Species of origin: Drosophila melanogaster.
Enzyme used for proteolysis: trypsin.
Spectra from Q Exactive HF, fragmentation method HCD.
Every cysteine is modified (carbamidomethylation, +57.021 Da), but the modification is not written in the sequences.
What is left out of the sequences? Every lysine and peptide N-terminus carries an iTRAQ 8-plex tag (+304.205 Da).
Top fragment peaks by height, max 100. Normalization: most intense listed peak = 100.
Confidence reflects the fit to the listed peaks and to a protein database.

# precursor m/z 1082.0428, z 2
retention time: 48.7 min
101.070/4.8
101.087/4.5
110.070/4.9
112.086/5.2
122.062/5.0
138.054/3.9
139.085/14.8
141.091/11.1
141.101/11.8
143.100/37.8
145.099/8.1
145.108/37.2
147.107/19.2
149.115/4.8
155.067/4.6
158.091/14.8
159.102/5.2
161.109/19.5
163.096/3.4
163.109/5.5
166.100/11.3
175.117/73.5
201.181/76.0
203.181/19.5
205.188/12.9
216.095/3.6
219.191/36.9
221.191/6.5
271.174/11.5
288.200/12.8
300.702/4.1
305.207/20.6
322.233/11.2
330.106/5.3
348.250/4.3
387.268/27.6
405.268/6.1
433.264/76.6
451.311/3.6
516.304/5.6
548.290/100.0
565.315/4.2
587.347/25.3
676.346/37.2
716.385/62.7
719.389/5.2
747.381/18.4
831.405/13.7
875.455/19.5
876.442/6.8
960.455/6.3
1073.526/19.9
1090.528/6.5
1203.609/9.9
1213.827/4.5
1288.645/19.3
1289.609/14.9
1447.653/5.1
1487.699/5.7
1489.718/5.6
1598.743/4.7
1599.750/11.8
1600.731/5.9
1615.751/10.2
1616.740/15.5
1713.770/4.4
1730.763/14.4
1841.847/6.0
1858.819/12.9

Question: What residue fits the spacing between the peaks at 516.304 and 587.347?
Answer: Observed difference: 71.043. Matching residue: alanine (A). Residue mass: 71.037.

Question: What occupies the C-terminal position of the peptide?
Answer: Residue: arginine (R).

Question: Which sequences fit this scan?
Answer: QDQAQSQIEDEAEVLR
Confidence: very strong

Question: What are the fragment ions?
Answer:
101.070,imm. Q
112.086,imm. R-NH3
158.091,y1-NH3
175.117,y1
216.095,int(QS)
271.174,y2-NH3
288.200,y2
305.207,tag ion
387.268,y3
405.268,a1
433.264,b1
516.304,y4
548.290,b2
587.347,y5
676.346,b3
716.385,y6
719.389,a4
747.381,b4
831.405,y7
875.455,b5
960.455,y8
1073.526,parent-NH3^2
1090.528,b7
1203.609,b8
1288.645,y11
1447.653,b10
1487.699,y13
1598.743,y14-NH3
1615.751,y14
1616.740,y14 13C
1713.770,y15-NH3
1730.763,y15
1858.819,b14-NH3

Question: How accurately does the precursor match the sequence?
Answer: Theory gives m/z 1082.0452; the error is then -2.2 ppm.

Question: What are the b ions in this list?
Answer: b1, b2, b3, b4, b5, b7, b8 and b10.

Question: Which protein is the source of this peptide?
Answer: GH11711p (CG17093, Q9VKT1), residues 222 to 237.